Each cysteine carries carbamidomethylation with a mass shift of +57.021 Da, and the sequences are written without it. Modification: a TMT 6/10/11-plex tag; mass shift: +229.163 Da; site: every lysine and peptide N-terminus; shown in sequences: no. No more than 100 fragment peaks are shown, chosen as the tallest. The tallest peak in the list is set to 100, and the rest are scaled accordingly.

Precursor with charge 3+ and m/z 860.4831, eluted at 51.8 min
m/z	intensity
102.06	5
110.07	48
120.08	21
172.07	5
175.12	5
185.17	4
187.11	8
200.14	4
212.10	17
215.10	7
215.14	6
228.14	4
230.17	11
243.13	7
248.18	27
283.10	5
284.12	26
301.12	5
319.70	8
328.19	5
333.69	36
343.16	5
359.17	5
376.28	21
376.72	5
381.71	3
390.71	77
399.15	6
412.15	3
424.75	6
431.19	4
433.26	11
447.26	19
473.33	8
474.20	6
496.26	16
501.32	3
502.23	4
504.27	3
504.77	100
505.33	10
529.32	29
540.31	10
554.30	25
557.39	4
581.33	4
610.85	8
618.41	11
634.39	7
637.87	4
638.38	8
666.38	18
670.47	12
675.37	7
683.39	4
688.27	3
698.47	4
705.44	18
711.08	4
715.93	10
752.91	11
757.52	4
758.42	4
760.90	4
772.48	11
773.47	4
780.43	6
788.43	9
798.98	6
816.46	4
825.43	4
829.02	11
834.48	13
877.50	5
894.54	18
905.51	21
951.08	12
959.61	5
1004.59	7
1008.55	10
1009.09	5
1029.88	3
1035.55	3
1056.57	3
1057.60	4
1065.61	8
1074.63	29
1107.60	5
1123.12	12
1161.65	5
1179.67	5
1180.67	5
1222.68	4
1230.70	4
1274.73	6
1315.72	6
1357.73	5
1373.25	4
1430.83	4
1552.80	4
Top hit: TILLSTTDPADFAVAESLEK
Probability correct: 0.99
Modified residues: only the fixed ones
Chemical formula: C110[13C]8H193N23[15N]2O38
Monoisotopic mass: 2578.4147 Da
Explained intensity: 19%
Bonds covered: 12 of 19
Ion assignments: 102.06 imm(E), 120.08 imm(F), 230.17 tag ion, 376.28 y1, 557.39 b3, 618.41 y3, 670.47 b4, 705.44 y4, 757.52 b5, 816.46 y5-H2O, 834.48 y5, 905.51 y6, 959.61 b7, 1004.59 y7, 1057.60 y8-H2O, 1074.63 b8, 1222.68 y9, 1357.73 b11

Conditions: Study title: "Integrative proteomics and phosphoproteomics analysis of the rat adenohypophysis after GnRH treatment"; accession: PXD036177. The sample material stems from Rattus norvegicus. Experimental condition: material: adenohypophysis; multiplexed conditions: negative control and GnRH (gonadorelin) treated. Protein digestion was performed with trypsin. These are HCD spectra acquired on Q Exactive HF.